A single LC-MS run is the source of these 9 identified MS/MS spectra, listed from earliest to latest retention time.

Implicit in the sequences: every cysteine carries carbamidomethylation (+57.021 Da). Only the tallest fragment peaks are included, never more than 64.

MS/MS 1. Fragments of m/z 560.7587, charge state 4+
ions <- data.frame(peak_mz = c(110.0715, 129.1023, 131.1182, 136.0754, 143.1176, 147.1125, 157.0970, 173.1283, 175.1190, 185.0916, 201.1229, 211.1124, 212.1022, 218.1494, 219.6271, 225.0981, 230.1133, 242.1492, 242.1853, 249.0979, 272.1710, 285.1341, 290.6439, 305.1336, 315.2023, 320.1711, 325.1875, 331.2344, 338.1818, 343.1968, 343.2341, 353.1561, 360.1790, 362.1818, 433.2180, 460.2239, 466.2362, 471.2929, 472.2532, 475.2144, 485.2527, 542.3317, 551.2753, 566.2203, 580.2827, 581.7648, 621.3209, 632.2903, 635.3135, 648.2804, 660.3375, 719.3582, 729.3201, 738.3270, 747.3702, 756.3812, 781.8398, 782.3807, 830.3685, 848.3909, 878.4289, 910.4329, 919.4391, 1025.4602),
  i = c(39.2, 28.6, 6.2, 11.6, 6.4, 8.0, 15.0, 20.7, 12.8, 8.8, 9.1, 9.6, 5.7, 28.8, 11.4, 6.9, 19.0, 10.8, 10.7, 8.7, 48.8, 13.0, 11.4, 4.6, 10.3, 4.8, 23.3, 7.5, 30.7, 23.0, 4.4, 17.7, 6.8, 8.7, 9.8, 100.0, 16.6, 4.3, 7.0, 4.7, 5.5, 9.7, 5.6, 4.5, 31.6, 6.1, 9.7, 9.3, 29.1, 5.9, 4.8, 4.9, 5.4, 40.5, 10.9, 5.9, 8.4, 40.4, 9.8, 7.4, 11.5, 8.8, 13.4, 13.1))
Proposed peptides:
  HSQINPSPDTHDYSGSNLNR picked at isotope +1	0.99
Chemical formula: C92H139N31O35; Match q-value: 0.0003
Annotated peaks: y1 at 175.1190, y6 at 660.3375, y7 at 747.3702, y8 at 910.4329, y9 at 1025.4602, y10++ at 581.7648, y11++ at 632.2903, y13++ at 738.3270, y14++ at 781.8398, y15++ at 830.3685, b2 at 225.0981, b3 at 353.1561, b4 at 466.2362, b5 at 580.2827, b5++ at 290.6439, y13-H2O++ at 729.3201, int(INP) at 325.1875, int(PDTHD) at 566.2203, imm H at 110.0715, imm Y at 136.0754

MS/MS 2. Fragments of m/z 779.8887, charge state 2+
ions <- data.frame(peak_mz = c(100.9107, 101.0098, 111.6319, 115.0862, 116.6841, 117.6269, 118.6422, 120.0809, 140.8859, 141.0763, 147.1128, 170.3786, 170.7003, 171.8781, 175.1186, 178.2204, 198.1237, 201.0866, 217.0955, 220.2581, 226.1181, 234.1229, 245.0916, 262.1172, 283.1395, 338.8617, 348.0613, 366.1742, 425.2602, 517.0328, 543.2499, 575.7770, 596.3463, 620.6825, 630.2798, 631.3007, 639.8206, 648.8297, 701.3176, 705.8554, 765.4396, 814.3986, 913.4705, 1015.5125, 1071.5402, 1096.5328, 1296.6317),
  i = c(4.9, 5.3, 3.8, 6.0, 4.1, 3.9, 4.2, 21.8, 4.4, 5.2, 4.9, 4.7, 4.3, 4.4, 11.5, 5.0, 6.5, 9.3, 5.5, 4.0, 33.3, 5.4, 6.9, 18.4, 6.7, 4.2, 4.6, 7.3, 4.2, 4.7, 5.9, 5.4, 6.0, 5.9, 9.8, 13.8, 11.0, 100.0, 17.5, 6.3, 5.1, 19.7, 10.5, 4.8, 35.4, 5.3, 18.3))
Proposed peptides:
  FNPQGTVIASGSHDK picked at isotope +1	0.99
Chemical formula: C67H104N20O23; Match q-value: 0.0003; Protein: Uncharacterized protein (AXG93_4193s1010, A0A176W510); Species: Marchantia polymorpha
Annotated peaks: y1 at 147.1128, y5 at 543.2499, y6 at 630.2798, y7 at 701.3176, y8 at 814.3986, y9 at 913.4705, y11 at 1071.5402, y14++ at 705.8554, b2 at 262.1172, b10 at 1015.5125, b13 at 1296.6317, b13++ at 648.8297, b2-NH3 at 245.0916, b13-H2O++ at 639.8206, a2 at 234.1229, int(PQ-CO) at 198.1237, int(PQ) at 226.1181, int(PQG) at 283.1395, imm F at 120.0809

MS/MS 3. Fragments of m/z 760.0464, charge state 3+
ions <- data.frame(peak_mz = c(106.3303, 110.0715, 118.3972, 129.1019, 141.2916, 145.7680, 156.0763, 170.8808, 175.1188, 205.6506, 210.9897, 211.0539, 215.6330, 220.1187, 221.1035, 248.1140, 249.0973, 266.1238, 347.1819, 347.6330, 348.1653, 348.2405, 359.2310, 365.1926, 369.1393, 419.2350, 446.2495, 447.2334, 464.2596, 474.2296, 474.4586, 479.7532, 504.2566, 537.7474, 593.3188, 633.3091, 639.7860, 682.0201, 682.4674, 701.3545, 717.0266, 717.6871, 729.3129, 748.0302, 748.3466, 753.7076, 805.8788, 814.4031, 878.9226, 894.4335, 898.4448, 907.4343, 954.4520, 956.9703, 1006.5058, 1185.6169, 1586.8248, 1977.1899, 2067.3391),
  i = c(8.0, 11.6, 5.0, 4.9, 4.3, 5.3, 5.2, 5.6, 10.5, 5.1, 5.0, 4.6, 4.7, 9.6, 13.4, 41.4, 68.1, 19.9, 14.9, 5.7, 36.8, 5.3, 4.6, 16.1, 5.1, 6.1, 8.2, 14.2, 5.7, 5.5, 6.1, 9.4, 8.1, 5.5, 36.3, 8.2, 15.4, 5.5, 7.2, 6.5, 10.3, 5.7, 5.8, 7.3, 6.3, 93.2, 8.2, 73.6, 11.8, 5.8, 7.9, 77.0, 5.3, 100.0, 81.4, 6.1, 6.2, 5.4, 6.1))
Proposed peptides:
  QHVVGEPETDVQPSSENLRR picked at isotope +1	0.90
Chemical formula: C94H153N31O35; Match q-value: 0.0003; Protein: Uncharacterized protein (AXG93_625s1080, A0A176VC84); Species: Marchantia polymorpha
Annotated peaks: y1 at 175.1188, y8++ at 479.7532, y10++ at 593.3188, y12++ at 701.3545, y14++ at 814.4031, y15++ at 878.9226, y16++ at 907.4343, y17++ at 956.9703, y18++ at 1006.5058, y19+++ at 717.0266, b2 at 266.1238, b3 at 365.1926, b4 at 464.2596, b2-H2O at 248.1140, b2-NH3 at 249.0973, b3-H2O at 347.1819, b3-NH3 at 348.1653, b4-H2O at 446.2495, b4-NH3 at 447.2334, b5-NH3 at 504.2566, b10-H2O++ at 537.7474, parent-H2O+++ at 753.7076, imm H at 110.0715

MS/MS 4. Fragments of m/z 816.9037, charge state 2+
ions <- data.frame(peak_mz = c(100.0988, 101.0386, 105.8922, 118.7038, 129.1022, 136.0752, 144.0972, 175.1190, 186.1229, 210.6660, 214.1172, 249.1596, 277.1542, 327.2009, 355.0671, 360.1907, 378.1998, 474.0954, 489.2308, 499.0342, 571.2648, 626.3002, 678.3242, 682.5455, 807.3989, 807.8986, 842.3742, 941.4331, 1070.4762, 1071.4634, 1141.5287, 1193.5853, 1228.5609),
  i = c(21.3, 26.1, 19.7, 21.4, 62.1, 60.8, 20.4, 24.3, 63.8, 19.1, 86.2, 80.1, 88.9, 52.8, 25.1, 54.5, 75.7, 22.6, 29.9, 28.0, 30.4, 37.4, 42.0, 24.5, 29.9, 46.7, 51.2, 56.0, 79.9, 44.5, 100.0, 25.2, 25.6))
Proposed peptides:
  LYTLAEVSEHNNNK picked at isotope +1	0.99
Chemical formula: C70H110N20O25; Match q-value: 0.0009; Protein: Cytochrome b5 heme-binding domain-containing protein (AXG93_2423s1080, A0A176VQE7); Species: Marchantia polymorpha
Annotated peaks: y5 at 626.3002, y7 at 842.3742, y8 at 941.4331, y9 at 1070.4762, y10 at 1141.5287, y10++ at 571.2648, y12++ at 678.3242, b2 at 277.1542, b3 at 378.1998, y1-H2O at 129.1022, b3-H2O at 360.1907, a2 at 249.1596, parent-H2O++ at 807.3989, parent-NH3++ at 807.8986, imm Y at 136.0752

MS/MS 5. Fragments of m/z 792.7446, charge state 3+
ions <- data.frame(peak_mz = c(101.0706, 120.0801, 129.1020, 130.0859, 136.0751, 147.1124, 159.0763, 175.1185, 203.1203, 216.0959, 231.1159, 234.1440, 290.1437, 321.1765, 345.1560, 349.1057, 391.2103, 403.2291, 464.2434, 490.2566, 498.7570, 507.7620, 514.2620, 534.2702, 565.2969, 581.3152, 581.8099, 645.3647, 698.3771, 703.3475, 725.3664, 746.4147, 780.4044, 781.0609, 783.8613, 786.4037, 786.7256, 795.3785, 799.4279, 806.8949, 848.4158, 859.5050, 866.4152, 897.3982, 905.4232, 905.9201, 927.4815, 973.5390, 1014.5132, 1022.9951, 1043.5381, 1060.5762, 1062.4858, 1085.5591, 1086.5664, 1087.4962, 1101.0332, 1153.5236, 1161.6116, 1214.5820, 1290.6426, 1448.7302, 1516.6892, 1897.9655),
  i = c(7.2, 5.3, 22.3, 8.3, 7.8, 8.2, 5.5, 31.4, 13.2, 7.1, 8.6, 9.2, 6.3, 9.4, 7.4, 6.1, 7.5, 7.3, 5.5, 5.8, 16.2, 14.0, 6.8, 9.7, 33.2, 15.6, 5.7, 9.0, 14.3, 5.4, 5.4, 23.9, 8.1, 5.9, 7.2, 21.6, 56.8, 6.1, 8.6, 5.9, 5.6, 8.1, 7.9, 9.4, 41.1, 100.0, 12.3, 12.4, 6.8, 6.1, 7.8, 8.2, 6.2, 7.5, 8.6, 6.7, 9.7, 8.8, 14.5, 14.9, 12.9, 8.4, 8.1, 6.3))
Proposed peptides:
  IRDELATQSAETSNLTNKLDR picked at isotope +1	0.99
Chemical formula: C97H167N31O38; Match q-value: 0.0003
Annotated peaks: y1 at 175.1185, y2 at 290.1437, y3 at 403.2291, y5 at 645.3647, y6 at 746.4147, y7 at 859.5050, y8 at 973.5390, y9 at 1060.5762, y10 at 1161.6116, y10++ at 581.3152, y11 at 1290.6426, y13 at 1448.7302, b4 at 514.2620, b6 at 698.3771, b7 at 799.4279, b8 at 927.4815, b8++ at 464.2434, b9 at 1014.5132, b9++ at 507.7620, b10 at 1085.5591, b11 at 1214.5820, b19++ at 1043.5381, y16-NH3++ at 866.4152, b7-H2O++ at 391.2103, b9-H2O++ at 498.7570, b10-H2O++ at 534.2702, b15-NH3++ at 806.8949, parent-H2O+++ at 786.4037, parent-NH3+++ at 786.7256, int(SA) at 159.0763, int(QS) at 216.0959, imm Q at 101.0706, b10 M+1 at 1086.5664

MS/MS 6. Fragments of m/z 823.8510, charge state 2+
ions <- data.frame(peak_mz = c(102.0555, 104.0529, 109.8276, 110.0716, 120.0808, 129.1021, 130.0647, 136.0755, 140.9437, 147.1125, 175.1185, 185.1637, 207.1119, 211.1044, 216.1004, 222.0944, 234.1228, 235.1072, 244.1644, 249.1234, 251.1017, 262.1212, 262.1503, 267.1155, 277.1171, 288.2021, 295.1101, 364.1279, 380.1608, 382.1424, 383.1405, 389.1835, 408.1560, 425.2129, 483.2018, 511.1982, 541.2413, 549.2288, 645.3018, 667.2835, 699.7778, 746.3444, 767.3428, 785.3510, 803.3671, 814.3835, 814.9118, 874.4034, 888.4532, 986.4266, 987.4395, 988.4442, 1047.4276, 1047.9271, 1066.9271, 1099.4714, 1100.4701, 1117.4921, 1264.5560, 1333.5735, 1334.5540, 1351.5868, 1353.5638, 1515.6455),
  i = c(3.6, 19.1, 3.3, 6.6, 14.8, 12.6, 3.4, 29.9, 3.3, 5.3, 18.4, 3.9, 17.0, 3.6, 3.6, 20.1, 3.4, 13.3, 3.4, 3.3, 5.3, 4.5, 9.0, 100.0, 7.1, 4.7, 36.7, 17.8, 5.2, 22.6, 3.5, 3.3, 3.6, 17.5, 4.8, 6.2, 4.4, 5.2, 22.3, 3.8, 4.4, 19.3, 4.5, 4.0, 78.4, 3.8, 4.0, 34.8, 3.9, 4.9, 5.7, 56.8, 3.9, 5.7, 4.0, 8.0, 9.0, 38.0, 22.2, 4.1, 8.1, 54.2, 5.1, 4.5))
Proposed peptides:
  MYSFENAGTGYYSR picked at isotope +1	0.99
Chemical formula: C73H100N18O24S; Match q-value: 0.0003
Annotated peaks: y1 at 175.1185, y2 at 262.1503, y3 at 425.2129, y5 at 645.3018, y6 at 746.3444, y7 at 803.3671, y8 at 874.4034, y9 at 988.4442, y10 at 1117.4921, y11 at 1264.5560, y12 at 1351.5868, b2 at 295.1101, b3 at 382.1424, y7-H2O at 785.3510, y10-H2O at 1099.4714, y10-NH3 at 1100.4701, y12-H2O at 1333.5735, y12-NH3 at 1334.5540, b3-H2O at 364.1279, b4-H2O at 511.1982, a2 at 267.1155, int(SF-CO) at 207.1119, int(SF) at 235.1072, int(FE-CO) at 249.1234, int(YS) at 251.1017, int(FE) at 277.1171, imm E at 102.0555, imm M at 104.0529, imm F at 120.0808, imm Y at 136.0755

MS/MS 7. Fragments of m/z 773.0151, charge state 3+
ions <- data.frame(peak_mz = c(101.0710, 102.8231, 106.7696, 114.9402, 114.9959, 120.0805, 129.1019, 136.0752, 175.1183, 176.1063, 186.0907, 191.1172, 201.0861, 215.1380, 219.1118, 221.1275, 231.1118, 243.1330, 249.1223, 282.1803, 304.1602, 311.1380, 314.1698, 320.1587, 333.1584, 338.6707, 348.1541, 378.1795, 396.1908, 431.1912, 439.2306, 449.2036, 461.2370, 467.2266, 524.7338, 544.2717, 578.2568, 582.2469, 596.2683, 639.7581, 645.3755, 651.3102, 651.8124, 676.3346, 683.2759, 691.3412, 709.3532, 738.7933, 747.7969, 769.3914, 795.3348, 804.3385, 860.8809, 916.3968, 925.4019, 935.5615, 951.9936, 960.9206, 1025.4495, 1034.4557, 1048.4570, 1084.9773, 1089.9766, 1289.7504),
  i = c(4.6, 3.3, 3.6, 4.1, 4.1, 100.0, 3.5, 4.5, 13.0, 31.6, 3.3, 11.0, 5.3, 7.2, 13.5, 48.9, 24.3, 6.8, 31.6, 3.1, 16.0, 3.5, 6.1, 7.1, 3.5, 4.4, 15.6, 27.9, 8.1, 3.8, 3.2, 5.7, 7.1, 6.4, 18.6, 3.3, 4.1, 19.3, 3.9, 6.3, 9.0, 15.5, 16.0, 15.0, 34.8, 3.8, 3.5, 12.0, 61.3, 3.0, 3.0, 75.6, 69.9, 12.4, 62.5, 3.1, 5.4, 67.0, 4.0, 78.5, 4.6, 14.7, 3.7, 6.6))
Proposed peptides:
  FTFAELIESDDEQDSREER picked at isotope +1	0.99
Chemical formula: C97H146N26O40; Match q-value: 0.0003
Annotated peaks: y1 at 175.1183, y2 at 304.1602, y5 at 676.3346, y5++ at 338.6707, y8 at 1048.4570, y8++ at 524.7338, y9++ at 582.2469, y10++ at 639.7581, y11++ at 683.2759, y12++ at 747.7969, y13++ at 804.3385, y14++ at 860.8809, y15++ at 925.4019, y16++ at 960.9206, y17++ at 1034.4557, y18++ at 1084.9773, b2 at 249.1223, b3 at 396.1908, b4 at 467.2266, b5 at 596.2683, b6 at 709.3532, y12-H2O++ at 738.7933, y13-H2O++ at 795.3348, y15-H2O++ at 916.3968, y17-H2O++ at 1025.4495, b2-H2O at 231.1118, b3-H2O at 378.1795, b5-H2O at 578.2568, b6-H2O at 691.3412, a2 at 221.1275, a4 at 439.2306, int(FA-CO) at 191.1172, int(AE) at 201.0861, int(EL-CO) at 215.1380, int(FA) at 219.1118, int(EL) at 243.1330, int(AEL) at 314.1698, int(TFA) at 320.1587, int(FAE) at 348.1541, int(TFAE) at 449.2036, int(FAEL) at 461.2370, imm Q at 101.0710, imm F at 120.0805

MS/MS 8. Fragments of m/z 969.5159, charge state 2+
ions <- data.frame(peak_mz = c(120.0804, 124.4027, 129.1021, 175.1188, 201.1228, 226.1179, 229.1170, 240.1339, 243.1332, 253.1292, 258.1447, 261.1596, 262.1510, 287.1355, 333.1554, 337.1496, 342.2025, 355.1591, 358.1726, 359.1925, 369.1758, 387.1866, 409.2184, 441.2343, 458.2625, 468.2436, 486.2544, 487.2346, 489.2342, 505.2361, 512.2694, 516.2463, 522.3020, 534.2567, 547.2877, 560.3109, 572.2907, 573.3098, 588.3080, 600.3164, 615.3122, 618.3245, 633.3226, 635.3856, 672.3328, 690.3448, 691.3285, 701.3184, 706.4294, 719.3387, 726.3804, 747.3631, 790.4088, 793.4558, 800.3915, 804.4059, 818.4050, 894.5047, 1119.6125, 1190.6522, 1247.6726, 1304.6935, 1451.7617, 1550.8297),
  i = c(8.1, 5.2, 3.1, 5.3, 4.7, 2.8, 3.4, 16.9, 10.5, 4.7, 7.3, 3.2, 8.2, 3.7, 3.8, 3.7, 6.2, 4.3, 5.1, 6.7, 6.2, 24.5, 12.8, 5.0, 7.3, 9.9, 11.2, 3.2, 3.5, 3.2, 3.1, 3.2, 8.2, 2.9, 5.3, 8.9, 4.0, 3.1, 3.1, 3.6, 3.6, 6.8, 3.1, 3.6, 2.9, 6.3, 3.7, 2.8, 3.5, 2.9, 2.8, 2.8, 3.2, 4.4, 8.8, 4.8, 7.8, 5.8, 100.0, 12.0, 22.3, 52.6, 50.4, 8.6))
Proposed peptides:
  GSLEVFGGAPQTSALLFSR picked at isotope +1	0.99
Chemical formula: C87H137N23O27; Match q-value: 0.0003; Protein: non-specific serine/threonine protein kinase (AXG93_2587s1380, A0A176WSA1); Species: Marchantia polymorpha
Annotated peaks: y1 at 175.1188, y2 at 262.1510, y3 at 409.2184, y4 at 522.3020, y5 at 635.3856, y6 at 706.4294, y7 at 793.4558, y8 at 894.5047, y10 at 1119.6125, y10++ at 560.3109, y11 at 1190.6522, y12 at 1247.6726, y13 at 1304.6935, y14 at 1451.7617, y14++ at 726.3804, y15 at 1550.8297, b3 at 258.1447, b4 at 387.1866, b5 at 486.2544, b6 at 633.3226, b7 at 690.3448, b8 at 747.3631, b9 at 818.4050, b3-H2O at 240.1339, b4-H2O at 369.1758, b5-H2O at 468.2436, b6-H2O at 615.3122, b7-H2O at 672.3328, b9-H2O at 800.3915, a4 at 359.1925, a5 at 458.2625, a9 at 790.4088, int(SL) at 201.1228, int(PQ) at 226.1179, int(EV) at 229.1170, int(LE) at 243.1332, int(LF) at 261.1596, int(FGGA) at 333.1554, int(LEV) at 342.2025, imm F at 120.0804

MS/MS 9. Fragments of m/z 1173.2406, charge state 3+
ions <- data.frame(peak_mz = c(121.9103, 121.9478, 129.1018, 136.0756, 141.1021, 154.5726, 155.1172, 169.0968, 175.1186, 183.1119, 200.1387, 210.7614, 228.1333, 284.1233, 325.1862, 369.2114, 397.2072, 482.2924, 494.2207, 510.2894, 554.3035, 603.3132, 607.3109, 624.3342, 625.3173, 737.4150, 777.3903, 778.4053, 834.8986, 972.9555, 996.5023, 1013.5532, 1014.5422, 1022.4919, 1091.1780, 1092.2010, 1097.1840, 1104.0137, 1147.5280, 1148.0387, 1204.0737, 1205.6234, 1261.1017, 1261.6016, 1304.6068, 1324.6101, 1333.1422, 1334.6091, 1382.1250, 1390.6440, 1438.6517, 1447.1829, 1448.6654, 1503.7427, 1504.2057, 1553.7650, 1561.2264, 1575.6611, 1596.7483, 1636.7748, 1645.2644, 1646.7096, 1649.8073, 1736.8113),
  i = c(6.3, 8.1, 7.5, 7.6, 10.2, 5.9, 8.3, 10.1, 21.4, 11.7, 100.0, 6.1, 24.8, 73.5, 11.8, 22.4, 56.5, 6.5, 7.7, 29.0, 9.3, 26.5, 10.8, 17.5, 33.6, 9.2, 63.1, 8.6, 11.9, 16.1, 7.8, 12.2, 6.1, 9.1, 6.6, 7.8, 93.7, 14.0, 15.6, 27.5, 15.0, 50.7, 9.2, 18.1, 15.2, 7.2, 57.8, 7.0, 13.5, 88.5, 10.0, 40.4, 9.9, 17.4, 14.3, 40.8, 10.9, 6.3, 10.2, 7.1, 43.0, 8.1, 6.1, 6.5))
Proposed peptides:
  NLPADLIDGSNLSYVFEDPNHPPQSIEEIHR picked at isotope +1	0.99
Chemical formula: C155H234N42O52; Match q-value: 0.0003
Annotated peaks: y1 at 175.1186, y4 at 554.3035, y10 at 1205.6234, y10++ at 603.3132, y13 at 1553.7650, y13++ at 777.3903, y14++ at 834.8986, y16++ at 972.9555, y17++ at 1022.4919, y18++ at 1104.0137, y19++ at 1147.5280, y20++ at 1204.0737, y21++ at 1261.1017, y22++ at 1304.6068, y23++ at 1333.1422, y24++ at 1390.6440, y25++ at 1447.1829, y26++ at 1503.7427, y27++ at 1561.2264, y28++ at 1596.7483, y29++ at 1645.2644, y29+++ at 1097.1840, b2 at 228.1333, b3 at 325.1862, b6 at 624.3342, b7 at 737.4150, b10 at 996.5023, y6-H2O at 778.4053, y23-NH3++ at 1324.6101, y24-NH3++ at 1382.1250, y25-NH3++ at 1438.6517, y29-NH3++ at 1636.7748, b5-NH3 at 494.2207, b6-NH3 at 607.3109, b21-NH3++ at 1148.0387, a2 at 200.1387, int(PA-CO) at 141.1021, int(PA) at 169.0968, int(PAD) at 284.1233, int(LPAD) at 397.2072, int(PADLI) at 510.2894, int(PADLID) at 625.3173, imm Y at 136.0756, y21++ M+1 at 1261.6016

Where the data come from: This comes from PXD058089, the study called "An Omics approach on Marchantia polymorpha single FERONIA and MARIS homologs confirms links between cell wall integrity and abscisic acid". Sample organism: Marchantia polymorpha. Conditions of this sample: run type: fraction series; material: thallus with rhizoids; pooled conditions: Tak-1, Tak-2, Mpfer-1, Mpmri-1; extract: strong cation exchange fractionation; fraction: SCX fraction 8. Proteins were digested with trypsin. These are HCD spectra acquired on Q Exactive Plus.